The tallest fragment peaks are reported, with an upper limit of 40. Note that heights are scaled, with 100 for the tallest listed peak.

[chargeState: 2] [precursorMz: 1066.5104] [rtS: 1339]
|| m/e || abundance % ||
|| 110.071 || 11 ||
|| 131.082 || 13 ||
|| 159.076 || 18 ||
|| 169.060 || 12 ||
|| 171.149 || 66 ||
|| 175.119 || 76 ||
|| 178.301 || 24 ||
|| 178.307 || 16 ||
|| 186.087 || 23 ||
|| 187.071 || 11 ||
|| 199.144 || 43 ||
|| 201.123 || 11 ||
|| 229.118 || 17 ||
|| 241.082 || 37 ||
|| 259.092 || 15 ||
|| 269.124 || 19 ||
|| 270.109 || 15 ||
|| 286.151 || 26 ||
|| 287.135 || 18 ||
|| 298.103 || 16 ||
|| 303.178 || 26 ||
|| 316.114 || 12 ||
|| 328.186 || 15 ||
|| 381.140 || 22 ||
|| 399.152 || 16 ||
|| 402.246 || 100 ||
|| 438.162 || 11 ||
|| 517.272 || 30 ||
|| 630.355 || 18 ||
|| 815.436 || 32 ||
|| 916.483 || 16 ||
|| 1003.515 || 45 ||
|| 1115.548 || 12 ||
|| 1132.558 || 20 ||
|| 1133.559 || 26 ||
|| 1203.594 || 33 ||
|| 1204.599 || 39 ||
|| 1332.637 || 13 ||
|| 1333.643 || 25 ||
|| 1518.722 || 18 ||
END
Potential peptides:
* VVEEGTGQEAESTGQLDVQR - almost certain, 99%
Chemical formula: C86H142N26O37; Monoisotopic mass: 2131.0029 Da; Share of listed intensity explained: 83%; Backbone bonds with an ion: 13 of 19; Source protein: Alpha-2-macroglobulin (O3P69_017494, A0AAW0TWQ8); Taxon: Scylla paramamosain; Order not fixed by the main ion series: E4-Q8, G14-Q15
Ion assignments: [(175.12, "y1"), (303.18, "y2"), (402.25, "y3"), (517.27, "y4"), (630.36, "y5"), (815.44, "y7"), (916.48, "y8"), (1003.52, "y9"), (1132.56, "y10"), (1203.59, "y11"), (1332.64, "y12"), (199.14, "b2"), (328.19, "b3"), (286.15, "y2-NH3"), (171.15, "a2"), (131.08, "internal-GT-CO"), (159.08, "internal-GT"), (169.06, "internal-EG-H2O"), (186.09, "internal-GQ"), (187.07, "internal-EG"), (201.12, "internal-VE-CO"), (229.12, "internal-VE"), (241.08, "internal-EE-H2O"), (259.09, "internal-EE"), (269.12, "internal-TGQ-H2O"), (287.14, "internal-TGQ"), (298.10, "internal-EEG-H2O"), (316.11, "internal-EEG"), (1133.56, "y10 13C"), (1204.60, "y11 13C")]

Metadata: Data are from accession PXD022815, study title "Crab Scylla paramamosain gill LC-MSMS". The sample was taken from Scylla paramamosain. Digested with trypsin. The fragmentation method was HCD, and the measurements were made on Orbitrap Fusion Lumos.